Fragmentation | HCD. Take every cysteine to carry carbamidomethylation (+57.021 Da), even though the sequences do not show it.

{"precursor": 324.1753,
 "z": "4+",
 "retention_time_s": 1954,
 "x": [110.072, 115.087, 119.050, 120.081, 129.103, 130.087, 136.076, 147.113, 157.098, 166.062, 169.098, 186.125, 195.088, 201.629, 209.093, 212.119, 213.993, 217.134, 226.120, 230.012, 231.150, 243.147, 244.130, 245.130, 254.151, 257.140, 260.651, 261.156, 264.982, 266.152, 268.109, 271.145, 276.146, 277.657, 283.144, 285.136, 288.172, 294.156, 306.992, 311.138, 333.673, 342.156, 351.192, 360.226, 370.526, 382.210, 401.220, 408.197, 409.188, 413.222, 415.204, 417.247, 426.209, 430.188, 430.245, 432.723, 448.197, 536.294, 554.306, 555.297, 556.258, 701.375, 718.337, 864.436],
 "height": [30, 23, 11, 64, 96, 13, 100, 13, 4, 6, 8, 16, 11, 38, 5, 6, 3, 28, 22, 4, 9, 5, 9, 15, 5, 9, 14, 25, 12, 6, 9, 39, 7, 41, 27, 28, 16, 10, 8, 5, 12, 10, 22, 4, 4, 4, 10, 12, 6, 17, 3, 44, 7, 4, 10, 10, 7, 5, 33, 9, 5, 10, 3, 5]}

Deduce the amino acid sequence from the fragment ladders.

The precursor at m/z 324.1753, charge 4+, has a neutral mass of 1292.672 Da.

y series, C-terminal residue first, counted from water plus a proton (19.018):
y1 147.113: +128.095 = K
y2 261.156: +114.043 = N
y3 360.226: +99.070 = V
y4 417.247: +57.021 = G
y5 554.306: +137.059 = H
y6 701.375: +147.069 = F
y7 864.436: +163.061 = Y
Last y -> MH+ (whole peptide): 429.24 = an unassigned stretch

From the N-terminus, the b series, with one proton (1.007) as its origin:
b2 186.125: +185.118 = a gap that could be G + K
b4 430.245: +244.120 = a gap that could be F + P, or L/I + M

Result: [185.118][244.120]YFHGVNK, incomplete where a mass is shown.

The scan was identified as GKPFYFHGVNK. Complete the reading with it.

185.118 Da is GK, whose residues add up to 185.116.
244.120 Da is PF, whose residues add up to 244.121.
Its calculated mass is 1292.667 Da, and the precursor gives 1292.672.

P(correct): 99%
Ion assignments: H immonium = 110.072 | F immonium = 120.081 | y1-H2O = 129.103 | y1-NH3 = 130.087 | Y immonium = 136.076 | y1 = 147.113 | internal-GV = 157.098 | b2-NH3 = 169.098 | b2 = 186.125 | internal-HG = 195.088 | internal-PF-CO = 217.134 | y2-H2O = 243.147 | y2-NH3 = 244.130 | internal-PF = 245.130 | internal-FH-CO = 257.140 | y2 = 261.156 | b3-NH3 = 266.152 | y5(2+) = 277.657 | internal-FY-CO = 283.144 | internal-FH = 285.136 | internal-HGV = 294.156 | internal-FY = 311.138 | internal-FHG = 342.156 | y6(2+) = 351.192 | y3 = 360.226 | internal-HGVN = 408.197 | b4-NH3 = 413.222 | y4 = 417.247 | b4 = 430.245 | y7(2+) = 432.723 | internal-YFH = 448.197 | y5 = 554.306 | y6 = 701.375 | y7 = 864.436